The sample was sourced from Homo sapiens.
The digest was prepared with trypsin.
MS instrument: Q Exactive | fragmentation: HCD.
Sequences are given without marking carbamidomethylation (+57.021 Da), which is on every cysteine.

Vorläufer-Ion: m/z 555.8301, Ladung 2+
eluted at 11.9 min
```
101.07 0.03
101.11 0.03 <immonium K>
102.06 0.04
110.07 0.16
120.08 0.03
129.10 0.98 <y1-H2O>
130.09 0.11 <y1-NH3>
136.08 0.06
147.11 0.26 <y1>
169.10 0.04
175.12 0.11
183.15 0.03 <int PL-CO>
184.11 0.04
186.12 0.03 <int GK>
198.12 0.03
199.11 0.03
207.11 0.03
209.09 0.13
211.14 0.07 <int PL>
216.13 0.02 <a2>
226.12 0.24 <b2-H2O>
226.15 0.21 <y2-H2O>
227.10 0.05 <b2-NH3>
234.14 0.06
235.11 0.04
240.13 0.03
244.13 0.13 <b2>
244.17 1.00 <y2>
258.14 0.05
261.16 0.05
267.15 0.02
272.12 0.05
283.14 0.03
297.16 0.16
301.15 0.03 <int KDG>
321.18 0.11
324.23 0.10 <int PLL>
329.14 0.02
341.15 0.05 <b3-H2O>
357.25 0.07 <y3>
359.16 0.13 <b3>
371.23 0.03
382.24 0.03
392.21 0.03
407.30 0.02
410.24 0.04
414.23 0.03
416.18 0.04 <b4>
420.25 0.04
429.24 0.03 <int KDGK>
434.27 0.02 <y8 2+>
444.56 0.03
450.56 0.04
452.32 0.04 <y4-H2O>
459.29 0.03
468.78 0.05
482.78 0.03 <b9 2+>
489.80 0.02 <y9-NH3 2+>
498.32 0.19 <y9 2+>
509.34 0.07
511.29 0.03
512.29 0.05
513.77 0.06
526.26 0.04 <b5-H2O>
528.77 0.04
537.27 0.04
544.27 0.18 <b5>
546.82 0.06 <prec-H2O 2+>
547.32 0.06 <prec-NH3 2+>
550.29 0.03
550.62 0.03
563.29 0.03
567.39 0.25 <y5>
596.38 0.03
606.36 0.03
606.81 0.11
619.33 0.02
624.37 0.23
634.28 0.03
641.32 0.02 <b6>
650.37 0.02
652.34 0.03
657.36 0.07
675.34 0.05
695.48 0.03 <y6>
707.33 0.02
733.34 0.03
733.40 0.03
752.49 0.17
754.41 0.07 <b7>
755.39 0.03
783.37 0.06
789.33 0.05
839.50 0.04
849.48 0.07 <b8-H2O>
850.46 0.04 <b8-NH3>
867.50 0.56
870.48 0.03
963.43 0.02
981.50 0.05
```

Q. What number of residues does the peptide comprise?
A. A total of 10 residues.

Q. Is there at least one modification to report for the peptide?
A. No, nothing to report.

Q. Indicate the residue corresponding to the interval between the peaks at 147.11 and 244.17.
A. The peaks are 97.06 apart, matching proline (P) with residue mass 97.05.

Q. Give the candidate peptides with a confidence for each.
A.
1) DKDGKPLLPK, probability 99%

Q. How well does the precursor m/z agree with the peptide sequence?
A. A theoretical m/z of 555.8295 puts the error at +1.1 ppm.

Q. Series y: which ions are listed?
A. y1, y2, y3, y5, y6, y8 and y9.

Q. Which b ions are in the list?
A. b2, b3, b4, b5, b6, b7 and b9.

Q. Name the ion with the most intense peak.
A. m/z 244.17 is y2: the last 2 residues (PK), charge 1+.